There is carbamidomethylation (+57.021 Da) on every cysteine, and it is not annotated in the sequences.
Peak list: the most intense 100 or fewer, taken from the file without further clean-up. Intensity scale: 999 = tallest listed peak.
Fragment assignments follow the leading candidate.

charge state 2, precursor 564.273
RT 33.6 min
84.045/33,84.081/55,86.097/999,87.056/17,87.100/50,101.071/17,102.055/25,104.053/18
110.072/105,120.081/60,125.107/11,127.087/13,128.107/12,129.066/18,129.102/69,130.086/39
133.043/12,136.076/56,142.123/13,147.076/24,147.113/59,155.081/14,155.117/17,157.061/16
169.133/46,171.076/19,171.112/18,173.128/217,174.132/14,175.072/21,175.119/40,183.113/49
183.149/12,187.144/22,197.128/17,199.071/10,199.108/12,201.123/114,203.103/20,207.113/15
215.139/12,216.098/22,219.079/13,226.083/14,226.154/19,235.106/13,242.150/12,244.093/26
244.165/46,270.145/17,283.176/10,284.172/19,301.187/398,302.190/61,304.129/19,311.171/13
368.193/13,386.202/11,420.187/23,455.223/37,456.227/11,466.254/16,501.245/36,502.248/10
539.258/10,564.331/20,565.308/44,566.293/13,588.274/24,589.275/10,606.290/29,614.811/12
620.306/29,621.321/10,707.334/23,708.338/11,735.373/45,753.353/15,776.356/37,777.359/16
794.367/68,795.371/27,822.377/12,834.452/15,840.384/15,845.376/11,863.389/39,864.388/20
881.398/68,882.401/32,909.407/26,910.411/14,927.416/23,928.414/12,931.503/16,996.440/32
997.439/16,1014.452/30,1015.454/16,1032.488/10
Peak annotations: y1 +K 147.113, y2 +P 244.165, y3 +G 301.187, y5 +SW[Dioxidation] 606.290, y6 +F 753.353, y7 +S 840.384, y8 +S 927.416, y9 +S 1014.452, b2 +IS 201.123, y1-H2O 129.102, y1-NH3 130.086, y2-H2O 226.154, y3-H2O 283.176, y4-H2O 501.245, y5-H2O 588.274, y7-H2O 822.377, y8-H2O 909.407, y9-H2O 996.440, b2-H2O 183.113, b3-H2O 270.145, a2 173.128, int(GP-CO) 127.087, int(SS-CO) 147.076, int(GP) 155.081, int(SS-H2O) 157.061, int(SS) 175.072, int(SF-CO) 207.113, int(SF) 235.106, Imm-K-NH3 84.081, Imm-L/I 86.097, Imm-F 120.081, Imm-L/I isotope 87.100, a2 isotope 174.132, y3 isotope 302.190, y4-H2O isotope 502.248, y5-H2O isotope 589.275, y8-H2O isotope 910.411, y8 isotope 928.414, y9-H2O isotope 997.439, y9 isotope 1015.454
Peptide call: ISSSFSW[Dioxidation]GPK (probable, 90%)
Theoretical neutral mass: 1126.5295 Da; Matched intensity: 66%; Bond coverage: 8 of 9; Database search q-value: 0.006; Protein match: CUB domain-containing protein (JEQ12_011725, A0A836CSK9); Residues: 41-50; Neutral mass: 1126.531 Da; Residues the ladder does not order: S6-W7

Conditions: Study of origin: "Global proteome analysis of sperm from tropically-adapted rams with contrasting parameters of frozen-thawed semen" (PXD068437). Sample source (organism): Ovis aries. The sample: strain: hair sheep. Proteins were cut into peptides with trypsin. Spectra from Q Exactive Plus.